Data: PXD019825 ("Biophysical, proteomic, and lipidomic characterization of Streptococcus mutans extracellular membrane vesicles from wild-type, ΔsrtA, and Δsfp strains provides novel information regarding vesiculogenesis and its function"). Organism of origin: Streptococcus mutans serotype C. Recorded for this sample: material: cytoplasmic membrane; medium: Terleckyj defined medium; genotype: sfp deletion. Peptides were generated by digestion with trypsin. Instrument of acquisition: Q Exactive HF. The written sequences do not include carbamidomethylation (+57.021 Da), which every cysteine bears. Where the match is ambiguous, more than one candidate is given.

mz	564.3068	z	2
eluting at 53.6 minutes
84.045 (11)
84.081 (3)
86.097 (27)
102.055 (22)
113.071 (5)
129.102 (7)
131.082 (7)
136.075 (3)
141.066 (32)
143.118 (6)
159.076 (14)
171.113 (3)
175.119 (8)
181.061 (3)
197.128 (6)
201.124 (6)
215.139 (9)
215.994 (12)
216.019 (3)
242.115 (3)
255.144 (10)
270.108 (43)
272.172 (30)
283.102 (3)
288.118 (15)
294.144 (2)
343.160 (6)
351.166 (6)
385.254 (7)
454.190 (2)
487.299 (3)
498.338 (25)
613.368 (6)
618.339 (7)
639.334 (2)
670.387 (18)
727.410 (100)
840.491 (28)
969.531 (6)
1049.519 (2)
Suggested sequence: GTEIGGDIIPR
Confidence in the match: 99%
Competing matches: none found
PTMs: none | Chemical formula: C48H82N14O17 | Calculated mass: 1126.5982 Da | Precursor error: +0.7 ppm | Share of listed intensity explained: 83% | Organism: Streptococcus mutans | Neutral mass: 1126.599 Da | Stretches of unproven order: G1-T2
What each peak is:
84.045 (11) [Imm-E-H2O]
84.081 (3) [?]
86.097 (27) [Imm-L/I]
102.055 (22) [Imm-E]
113.071 (5) [?]
129.102 (7) [?]
131.082 (7) [a2]
136.075 (3) [?]
141.066 (32) [b2-H2O]
143.118 (6) [internal-IG-CO]
159.076 (14) [b2]
171.113 (3) [internal-IG]
175.119 (8) [y1]
181.061 (3) [?]
197.128 (6) [?]
201.124 (6) [?]
215.139 (9) [?]
215.994 (12) [?]
216.019 (3) [?]
242.115 (3) [?]
255.144 (10) [y2-NH3]
270.108 (43) [b3-H2O]
272.172 (30) [y2]
283.102 (3) [?]
288.118 (15) [b3]
294.144 (2) [?]
343.160 (6) [internal-IGGD]
351.166 (6) [?]
385.254 (7) [y3]
454.190 (2) [?]
487.299 (3) [?]
498.338 (25) [y4]
613.368 (6) [y5]
618.339 (7) [?]
639.334 (2) [?]
670.387 (18) [y6]
727.410 (100) [y7]
840.491 (28) [y8]
969.531 (6) [y9]
1049.519 (2) [?]